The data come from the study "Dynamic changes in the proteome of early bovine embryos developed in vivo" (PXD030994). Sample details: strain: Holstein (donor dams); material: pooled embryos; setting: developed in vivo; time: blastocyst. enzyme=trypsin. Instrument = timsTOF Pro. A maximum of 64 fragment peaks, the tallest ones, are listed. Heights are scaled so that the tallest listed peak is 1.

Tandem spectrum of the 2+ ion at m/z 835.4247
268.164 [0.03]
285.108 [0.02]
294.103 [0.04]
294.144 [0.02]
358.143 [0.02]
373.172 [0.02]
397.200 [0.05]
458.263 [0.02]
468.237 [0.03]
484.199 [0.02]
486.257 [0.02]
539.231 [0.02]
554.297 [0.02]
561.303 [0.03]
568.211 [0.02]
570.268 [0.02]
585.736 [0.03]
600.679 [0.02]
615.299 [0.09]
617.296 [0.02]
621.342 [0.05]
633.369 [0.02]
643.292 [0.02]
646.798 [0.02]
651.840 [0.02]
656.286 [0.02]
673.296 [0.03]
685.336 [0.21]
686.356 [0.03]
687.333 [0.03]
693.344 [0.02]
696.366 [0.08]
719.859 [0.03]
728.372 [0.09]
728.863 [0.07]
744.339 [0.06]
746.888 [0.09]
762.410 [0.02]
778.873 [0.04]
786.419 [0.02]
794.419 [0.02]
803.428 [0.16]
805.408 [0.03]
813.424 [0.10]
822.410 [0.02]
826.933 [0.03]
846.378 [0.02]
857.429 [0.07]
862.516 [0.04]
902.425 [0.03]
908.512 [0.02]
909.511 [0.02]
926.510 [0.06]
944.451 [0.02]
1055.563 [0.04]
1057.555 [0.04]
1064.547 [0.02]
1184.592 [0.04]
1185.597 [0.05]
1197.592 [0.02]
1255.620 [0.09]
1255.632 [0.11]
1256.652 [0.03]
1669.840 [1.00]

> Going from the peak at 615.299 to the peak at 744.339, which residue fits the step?
The separation is 129.040, consistent with glutamate (E) at residue mass 129.043.

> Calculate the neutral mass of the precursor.
1668.835 Da, where the mass equals 2 times (m/z − 1.00728).

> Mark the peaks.
| m/z | ion |
|---|---|
| 294.144 | y2 |
| 685.336 | y5 |
| 813.424 | y6 |
| 926.510 | y7 |
| 1055.563 | y8 |
| 1184.592 | y9 |
| 1255.632 | y10 |
| 728.372 | y12^2+ |
| 778.873 | y13^2+ |
| 486.257 | b5 |
| 615.299 | b6 |
| 744.339 | b7 |
| 857.429 | b8 |
| 621.342 | y5-CH4SO |
| 862.516 | y7-CH4SO |
| 696.366 | y12-CH4SO^2+ |
| 719.859 | y12-NH3^2+ |
| 746.888 | y13-CH4SO^2+ |
| 268.164 | b3-H2O |
| 397.200 | b4-H2O |
| 468.237 | b5-H2O |
| 1064.547 | b10-H2O |
| 458.263 | a5 |
| 803.428 | p-CH4SO^2+ |
| 1669.840 | p |
| 373.172 | internal TAEA |
| 539.231 | internal PFFM(ox) |

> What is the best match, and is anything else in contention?
LTAEAEELKPFFM(ox)K
Est. probability: 99%

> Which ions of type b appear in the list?
b5, b6, b7 and b8.

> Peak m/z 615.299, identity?
m/z 615.299 is assigned as b6, that is, the first 6 residues (LTAEAE), charge 1+.